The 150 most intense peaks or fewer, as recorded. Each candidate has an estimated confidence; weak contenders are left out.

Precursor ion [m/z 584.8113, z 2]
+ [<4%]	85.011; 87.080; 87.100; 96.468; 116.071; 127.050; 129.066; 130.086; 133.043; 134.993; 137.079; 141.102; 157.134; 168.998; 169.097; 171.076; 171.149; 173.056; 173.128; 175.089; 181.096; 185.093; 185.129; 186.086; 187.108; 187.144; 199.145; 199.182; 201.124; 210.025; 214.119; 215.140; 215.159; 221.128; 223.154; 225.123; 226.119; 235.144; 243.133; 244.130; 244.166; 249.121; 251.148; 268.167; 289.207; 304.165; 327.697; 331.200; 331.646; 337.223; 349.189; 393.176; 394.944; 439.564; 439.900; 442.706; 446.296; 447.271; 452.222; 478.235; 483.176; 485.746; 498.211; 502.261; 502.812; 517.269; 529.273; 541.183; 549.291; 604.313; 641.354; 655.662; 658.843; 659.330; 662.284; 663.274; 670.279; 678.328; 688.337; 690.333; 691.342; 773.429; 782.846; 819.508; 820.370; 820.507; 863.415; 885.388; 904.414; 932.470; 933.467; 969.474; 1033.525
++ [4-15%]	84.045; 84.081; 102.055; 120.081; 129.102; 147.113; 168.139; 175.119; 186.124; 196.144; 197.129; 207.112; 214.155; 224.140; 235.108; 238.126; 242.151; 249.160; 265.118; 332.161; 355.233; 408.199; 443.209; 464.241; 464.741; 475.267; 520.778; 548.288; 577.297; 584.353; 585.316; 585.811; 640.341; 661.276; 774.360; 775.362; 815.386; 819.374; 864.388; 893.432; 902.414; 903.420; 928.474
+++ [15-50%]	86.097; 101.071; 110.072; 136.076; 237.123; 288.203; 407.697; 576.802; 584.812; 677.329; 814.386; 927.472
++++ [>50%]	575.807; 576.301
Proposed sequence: QLLHEMELR [very high, 99%]
Explained intensity: 58%; Bonds covered: 7 of 8; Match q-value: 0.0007
Peak annotations:
- parent-NH3 2+, 576.30
- parent-H2O 2+, 575.81
- imm. L/I, 86.10
- parent-NH3 2+ iso1, 576.80
- parent 2+, 584.81
- imm. H, 110.07
- y6 2+, 407.70
- y6, 814.39
- y7, 927.47
- y2, 288.20
- a1, 101.07
- y5, 677.33
- parent 2+ iso1, 585.32
- a2, 214.16
- y7 2+, 464.24
- y1, 175.12
- b2, 242.15
- b2-H2O, 224.14
- y4, 548.29
- imm. E-H2O, 84.05
- y6 2+ iso1, 408.20
- y7 2+ iso1, 464.74
- y7 iso1, 928.47
- y6 iso1, 815.39
- b7-NH3, 864.39
- y8 2+, 520.78
- b4-NH3, 475.27
- b3, 355.23
- imm. E, 102.06
- y5 iso1, 678.33
- int(LH), 251.15
- b3-H2O, 337.22
- b2-NH3, 225.12
- imm. L/I iso1, 87.10
- int(EL-CO), 215.14
- b5-NH3, 604.31
- int(EL), 243.13
- y4 iso1, 549.29
- int(LH-CO), 223.15
- b7-H2O, 863.42
- y2 iso1, 289.21
- a2 iso1, 215.16

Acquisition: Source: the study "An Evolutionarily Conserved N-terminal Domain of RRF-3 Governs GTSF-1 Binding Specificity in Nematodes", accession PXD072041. Organisms in this study: Caenorhabditis briggsae and Pristionchus pacificus. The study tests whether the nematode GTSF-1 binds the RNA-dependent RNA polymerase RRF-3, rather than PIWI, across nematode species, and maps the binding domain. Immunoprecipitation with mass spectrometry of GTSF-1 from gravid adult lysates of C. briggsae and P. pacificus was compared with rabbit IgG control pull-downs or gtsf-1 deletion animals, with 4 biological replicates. Sample details: material: whole animals (gravid adults); genotype: wild type; treatment: IgG control (rabbit IgG); time: adult; extract: immunoprecipitation. The proteins underwent trypsin digestion. Recorded with HCD fragmentation (instrument: Q Exactive Plus).